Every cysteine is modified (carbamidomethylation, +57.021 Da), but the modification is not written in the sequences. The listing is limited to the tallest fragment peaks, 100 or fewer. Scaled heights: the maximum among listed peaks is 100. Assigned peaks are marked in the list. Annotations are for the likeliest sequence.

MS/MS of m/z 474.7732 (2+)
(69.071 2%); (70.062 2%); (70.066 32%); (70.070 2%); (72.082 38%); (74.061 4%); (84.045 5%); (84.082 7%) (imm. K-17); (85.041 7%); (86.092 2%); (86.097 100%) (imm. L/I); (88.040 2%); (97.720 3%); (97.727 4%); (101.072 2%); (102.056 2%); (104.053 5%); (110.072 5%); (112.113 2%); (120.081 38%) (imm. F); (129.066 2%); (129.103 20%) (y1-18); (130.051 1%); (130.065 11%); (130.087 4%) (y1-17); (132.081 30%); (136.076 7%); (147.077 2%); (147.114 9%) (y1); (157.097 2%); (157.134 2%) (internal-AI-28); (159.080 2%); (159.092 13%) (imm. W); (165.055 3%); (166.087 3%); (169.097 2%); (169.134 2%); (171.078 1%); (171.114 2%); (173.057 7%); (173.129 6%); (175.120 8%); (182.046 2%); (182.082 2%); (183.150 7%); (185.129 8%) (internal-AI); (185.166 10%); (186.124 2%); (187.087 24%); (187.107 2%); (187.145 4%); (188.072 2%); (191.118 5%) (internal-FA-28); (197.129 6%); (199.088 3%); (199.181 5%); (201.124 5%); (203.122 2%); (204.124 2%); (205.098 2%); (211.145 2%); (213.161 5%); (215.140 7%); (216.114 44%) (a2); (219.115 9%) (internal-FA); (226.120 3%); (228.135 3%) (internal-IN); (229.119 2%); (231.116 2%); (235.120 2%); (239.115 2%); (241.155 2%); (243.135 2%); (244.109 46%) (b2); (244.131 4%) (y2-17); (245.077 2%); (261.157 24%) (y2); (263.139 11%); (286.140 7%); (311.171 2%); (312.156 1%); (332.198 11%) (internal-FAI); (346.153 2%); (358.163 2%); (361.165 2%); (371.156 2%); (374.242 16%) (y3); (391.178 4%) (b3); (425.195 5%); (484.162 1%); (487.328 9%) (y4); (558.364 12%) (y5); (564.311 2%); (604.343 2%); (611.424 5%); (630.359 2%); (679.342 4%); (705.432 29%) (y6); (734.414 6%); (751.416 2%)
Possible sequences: {"GWFAIINK": "99%"}
Elemental formula: C47H69N11O10
Theoretical neutral mass: 947.5229 Da
Matched intensity: 52%
Backbone bonds with an ion: 6 of 7
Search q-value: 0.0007
Protein match: Uncharacterized protein (NEMVEDRAFT_v1g198667, A7RL30)
Residues whose order the peaks leave open: G1-W2

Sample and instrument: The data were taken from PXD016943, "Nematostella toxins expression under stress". The biological material was derived from Nematostella vectensis. Sample conditions: material: whole polyps (3 females pooled); strain: North Carolina population; treatment: control (20 °C, normal conditions). Proteins were subjected to digestion with trypsin. The measurements used Q Exactive as the mass spectrometer and HCD for fragmentation.